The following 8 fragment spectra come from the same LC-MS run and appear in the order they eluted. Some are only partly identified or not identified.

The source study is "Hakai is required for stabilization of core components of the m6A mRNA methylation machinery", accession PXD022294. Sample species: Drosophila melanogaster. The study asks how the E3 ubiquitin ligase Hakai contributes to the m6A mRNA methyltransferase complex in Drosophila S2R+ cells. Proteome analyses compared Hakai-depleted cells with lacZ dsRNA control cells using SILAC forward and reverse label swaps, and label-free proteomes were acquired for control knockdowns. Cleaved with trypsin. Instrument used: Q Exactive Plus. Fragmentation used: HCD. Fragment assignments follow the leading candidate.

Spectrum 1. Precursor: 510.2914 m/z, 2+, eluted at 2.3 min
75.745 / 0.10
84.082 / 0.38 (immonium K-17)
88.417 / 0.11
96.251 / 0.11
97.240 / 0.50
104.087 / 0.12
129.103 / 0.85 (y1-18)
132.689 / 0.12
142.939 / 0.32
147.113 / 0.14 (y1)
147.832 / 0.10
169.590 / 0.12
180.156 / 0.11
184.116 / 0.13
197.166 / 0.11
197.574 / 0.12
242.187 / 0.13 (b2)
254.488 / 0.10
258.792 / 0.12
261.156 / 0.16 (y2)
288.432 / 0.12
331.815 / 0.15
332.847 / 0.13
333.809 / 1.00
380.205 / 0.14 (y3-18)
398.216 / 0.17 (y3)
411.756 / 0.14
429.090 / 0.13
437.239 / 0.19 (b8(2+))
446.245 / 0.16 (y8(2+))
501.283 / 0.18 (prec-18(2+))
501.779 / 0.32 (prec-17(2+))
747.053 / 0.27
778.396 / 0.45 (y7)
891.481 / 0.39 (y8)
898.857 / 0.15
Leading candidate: KLSVGHHNK
Reliability: high
Alternative assignments: none in contention
Elemental formula: C44H74N16O12
Calculated mass: 1018.5672 Da
Precursor mass error: +1.0 ppm

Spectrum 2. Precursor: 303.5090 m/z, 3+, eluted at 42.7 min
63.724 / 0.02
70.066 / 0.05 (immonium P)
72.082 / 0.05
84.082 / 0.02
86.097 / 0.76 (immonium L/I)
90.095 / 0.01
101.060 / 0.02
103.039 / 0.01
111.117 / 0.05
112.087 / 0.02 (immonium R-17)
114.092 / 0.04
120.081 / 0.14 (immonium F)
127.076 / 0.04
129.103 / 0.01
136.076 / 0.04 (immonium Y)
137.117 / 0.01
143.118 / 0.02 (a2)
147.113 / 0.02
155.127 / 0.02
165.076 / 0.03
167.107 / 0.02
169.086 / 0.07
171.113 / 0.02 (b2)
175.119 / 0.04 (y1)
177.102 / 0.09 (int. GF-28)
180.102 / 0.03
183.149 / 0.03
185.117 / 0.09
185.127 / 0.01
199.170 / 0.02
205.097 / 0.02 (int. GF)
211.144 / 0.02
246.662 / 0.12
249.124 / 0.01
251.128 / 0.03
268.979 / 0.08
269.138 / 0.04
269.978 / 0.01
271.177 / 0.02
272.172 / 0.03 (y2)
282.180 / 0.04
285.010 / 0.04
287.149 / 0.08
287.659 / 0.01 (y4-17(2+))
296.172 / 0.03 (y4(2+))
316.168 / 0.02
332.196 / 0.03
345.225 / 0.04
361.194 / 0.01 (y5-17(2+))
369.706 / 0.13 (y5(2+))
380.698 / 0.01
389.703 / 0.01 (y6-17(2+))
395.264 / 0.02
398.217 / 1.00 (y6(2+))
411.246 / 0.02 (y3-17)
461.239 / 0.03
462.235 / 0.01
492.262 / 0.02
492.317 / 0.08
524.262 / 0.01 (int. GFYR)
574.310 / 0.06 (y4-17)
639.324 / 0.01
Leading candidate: LGFYRPR
Reliability: high
Alternative assignments: none in contention
Elemental formula: C43H65N13O9
Calculated mass: 907.5028 Da
Precursor mass error: +2.6 ppm

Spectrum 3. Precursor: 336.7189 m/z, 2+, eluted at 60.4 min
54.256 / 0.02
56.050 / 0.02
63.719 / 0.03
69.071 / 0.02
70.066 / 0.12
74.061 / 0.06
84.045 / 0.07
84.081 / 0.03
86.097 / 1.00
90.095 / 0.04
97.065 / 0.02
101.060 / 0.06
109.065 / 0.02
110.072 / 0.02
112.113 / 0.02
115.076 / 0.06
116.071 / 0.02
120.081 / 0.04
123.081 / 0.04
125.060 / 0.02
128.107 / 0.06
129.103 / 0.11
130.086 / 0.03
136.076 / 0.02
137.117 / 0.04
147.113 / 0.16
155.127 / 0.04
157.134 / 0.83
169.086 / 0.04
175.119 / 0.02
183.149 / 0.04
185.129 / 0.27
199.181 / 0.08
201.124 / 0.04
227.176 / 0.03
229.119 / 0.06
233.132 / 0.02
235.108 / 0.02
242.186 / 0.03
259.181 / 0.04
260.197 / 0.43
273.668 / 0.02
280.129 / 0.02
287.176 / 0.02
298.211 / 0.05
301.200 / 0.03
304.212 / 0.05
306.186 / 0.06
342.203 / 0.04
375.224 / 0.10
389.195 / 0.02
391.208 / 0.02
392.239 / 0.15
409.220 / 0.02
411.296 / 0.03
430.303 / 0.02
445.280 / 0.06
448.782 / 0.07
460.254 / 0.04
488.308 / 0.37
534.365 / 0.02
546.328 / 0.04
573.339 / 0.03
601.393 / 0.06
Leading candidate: no reliable match

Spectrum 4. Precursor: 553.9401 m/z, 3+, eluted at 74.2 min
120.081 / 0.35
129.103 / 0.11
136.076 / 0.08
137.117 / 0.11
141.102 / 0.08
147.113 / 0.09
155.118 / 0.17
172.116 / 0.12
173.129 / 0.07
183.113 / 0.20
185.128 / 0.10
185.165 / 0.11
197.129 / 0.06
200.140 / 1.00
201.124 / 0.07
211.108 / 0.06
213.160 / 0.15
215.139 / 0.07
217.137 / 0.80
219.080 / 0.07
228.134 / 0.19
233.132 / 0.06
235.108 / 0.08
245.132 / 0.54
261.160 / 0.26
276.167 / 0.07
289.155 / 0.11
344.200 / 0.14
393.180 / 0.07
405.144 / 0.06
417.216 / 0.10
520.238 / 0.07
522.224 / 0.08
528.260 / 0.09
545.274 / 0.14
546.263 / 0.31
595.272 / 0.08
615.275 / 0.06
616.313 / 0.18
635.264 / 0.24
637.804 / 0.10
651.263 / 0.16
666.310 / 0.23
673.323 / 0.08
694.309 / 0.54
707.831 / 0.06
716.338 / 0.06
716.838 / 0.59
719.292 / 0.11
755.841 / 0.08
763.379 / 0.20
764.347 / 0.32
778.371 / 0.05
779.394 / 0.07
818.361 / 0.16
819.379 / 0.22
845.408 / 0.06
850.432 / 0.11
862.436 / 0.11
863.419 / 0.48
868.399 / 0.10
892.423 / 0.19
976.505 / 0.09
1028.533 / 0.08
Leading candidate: unidentified

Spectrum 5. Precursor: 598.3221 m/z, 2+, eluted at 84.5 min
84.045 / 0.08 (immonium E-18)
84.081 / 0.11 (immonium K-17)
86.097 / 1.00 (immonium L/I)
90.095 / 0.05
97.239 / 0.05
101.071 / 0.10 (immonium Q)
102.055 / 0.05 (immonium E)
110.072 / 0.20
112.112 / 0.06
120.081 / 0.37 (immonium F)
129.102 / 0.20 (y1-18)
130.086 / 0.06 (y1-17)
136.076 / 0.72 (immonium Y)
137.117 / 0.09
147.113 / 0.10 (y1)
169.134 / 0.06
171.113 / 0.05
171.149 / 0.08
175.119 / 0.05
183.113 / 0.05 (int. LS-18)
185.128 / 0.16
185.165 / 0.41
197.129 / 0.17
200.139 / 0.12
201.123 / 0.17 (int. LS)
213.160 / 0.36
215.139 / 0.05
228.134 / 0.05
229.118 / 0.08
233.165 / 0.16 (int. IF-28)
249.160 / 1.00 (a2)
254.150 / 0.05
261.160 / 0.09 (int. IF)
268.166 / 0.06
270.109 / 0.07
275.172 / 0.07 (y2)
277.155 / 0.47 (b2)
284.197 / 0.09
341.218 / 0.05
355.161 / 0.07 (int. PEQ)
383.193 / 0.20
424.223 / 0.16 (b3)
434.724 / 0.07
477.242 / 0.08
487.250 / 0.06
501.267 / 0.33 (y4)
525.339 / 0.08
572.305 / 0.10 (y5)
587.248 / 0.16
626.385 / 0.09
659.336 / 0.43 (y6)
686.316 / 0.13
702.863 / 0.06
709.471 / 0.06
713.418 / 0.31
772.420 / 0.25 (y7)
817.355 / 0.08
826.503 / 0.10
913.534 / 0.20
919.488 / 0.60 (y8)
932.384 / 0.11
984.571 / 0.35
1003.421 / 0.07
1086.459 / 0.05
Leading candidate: YIFLSAPEQK
Reliability: high
Alternative assignments: none in contention
Elemental formula: C57H86N12O16
Calculated mass: 1194.6285 Da
Precursor mass error: +1.0 ppm

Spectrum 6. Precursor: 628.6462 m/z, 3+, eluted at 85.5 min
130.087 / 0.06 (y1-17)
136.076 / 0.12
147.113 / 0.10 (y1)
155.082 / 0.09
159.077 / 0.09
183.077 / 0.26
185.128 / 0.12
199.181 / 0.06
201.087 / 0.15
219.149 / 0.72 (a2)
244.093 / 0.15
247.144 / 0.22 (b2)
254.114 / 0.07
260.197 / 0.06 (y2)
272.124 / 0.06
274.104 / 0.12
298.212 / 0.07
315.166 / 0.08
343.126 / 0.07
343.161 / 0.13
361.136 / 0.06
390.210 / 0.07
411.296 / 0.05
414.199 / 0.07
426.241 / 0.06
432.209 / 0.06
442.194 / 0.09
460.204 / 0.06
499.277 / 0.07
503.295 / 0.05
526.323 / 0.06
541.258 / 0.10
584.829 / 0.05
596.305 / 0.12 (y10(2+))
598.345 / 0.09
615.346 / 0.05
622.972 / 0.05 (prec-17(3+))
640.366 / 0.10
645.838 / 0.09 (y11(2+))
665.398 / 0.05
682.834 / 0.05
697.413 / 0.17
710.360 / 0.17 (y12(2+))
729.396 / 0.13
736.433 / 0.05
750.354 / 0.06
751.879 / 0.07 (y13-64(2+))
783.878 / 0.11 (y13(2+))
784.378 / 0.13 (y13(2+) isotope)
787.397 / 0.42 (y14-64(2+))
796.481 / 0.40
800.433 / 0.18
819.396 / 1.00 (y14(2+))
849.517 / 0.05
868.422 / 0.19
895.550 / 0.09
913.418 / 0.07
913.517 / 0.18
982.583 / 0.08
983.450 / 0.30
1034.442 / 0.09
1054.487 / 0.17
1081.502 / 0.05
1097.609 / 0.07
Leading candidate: FVAM[+15.9949]EVPRDEEFSALK
Reliability: high
Alternative assignments: none in contention
Elemental formula: C84H130N20O27S
Calculated mass: 1882.9135 Da
Precursor mass error: +1.7 ppm

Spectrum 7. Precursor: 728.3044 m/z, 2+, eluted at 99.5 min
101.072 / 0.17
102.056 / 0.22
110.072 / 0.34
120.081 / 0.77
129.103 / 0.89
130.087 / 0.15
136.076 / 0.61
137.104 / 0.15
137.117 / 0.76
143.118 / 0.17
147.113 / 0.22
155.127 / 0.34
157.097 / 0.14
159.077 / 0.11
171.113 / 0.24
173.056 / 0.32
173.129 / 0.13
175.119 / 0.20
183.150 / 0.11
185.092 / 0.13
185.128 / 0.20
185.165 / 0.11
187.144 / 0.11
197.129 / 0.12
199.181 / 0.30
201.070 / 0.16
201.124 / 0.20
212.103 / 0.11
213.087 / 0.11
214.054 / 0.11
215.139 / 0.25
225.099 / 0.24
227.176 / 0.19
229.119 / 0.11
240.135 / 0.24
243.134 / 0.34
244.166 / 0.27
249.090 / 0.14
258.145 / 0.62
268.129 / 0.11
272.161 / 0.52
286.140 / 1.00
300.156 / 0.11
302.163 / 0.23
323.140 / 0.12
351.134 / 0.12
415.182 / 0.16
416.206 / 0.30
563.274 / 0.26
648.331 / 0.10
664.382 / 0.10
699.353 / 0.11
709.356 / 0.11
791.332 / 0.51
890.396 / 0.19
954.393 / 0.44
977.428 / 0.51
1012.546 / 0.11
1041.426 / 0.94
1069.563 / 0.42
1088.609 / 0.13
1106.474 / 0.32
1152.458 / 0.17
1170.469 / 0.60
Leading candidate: no reliable match

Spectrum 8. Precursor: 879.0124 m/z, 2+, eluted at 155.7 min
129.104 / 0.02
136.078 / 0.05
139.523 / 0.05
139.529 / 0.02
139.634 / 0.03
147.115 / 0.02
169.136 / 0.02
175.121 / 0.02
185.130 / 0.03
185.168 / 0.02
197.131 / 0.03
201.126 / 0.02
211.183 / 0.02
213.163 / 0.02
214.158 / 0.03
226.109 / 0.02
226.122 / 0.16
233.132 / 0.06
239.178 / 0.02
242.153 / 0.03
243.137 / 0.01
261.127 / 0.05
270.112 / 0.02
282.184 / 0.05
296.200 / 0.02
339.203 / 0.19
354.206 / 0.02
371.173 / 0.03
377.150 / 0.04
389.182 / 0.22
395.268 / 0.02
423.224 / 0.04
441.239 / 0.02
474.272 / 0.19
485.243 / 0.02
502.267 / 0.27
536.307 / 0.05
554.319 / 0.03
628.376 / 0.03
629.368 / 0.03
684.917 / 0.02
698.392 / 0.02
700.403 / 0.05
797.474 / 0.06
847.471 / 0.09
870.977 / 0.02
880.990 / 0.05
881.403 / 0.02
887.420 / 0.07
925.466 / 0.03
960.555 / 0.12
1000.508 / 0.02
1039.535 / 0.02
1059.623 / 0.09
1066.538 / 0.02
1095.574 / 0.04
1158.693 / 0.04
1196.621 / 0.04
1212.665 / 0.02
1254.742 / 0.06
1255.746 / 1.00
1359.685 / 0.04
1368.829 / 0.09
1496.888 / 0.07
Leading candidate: no confident match